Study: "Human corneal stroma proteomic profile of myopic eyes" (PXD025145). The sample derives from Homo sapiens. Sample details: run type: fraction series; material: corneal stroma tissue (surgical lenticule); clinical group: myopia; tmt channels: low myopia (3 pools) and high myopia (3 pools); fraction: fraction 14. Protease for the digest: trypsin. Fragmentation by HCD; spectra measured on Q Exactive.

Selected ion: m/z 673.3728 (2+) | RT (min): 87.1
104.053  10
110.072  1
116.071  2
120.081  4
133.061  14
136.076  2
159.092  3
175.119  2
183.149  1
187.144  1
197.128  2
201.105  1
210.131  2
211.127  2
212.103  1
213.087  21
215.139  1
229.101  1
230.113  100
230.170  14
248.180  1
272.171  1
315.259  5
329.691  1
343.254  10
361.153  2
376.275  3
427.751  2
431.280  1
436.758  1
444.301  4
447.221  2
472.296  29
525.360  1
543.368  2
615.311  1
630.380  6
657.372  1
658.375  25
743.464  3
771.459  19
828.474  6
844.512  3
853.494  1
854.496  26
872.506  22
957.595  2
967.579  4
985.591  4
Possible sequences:
- [TMT6plex]-LEWLTLMPN 0.99
Modifications: a TMT 6/10/11-plex tag on the N-terminus; Formula: C60[13C]4H101N12[15N]O16S; Calculated monoisotopic mass: 1344.7314 Da; Share of listed intensity explained: 89%; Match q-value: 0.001; Source protein: Extended synaptotagmin-2 (ESYT2, A0FGR8); Observed mass: 1344.731 Da; Stretches of unproven order: none
Labelled peaks: M immonium = 104.05; y1 = 133.06; W immonium = 159.09; int(LT-CO) = 187.14; int(LT-H2O) = 197.13; int(MP-CO) = 201.11; y2-H2O = 212.10; y2-NH3 = 213.09; int(LT) = 215.14; int(MP) = 229.10; y2 = 230.11; tag ion = 230.17; a1 = 315.26; b1 = 343.25; y3 = 361.15; a2 = 444.30; b2 = 472.30; a3 = 630.38; b3 = 658.38; a4 = 743.46; b4 = 771.46; a5 = 844.51; b5-H2O = 854.50; b5 = 872.51; a6 = 957.60; b6-H2O = 967.58; b6 = 985.59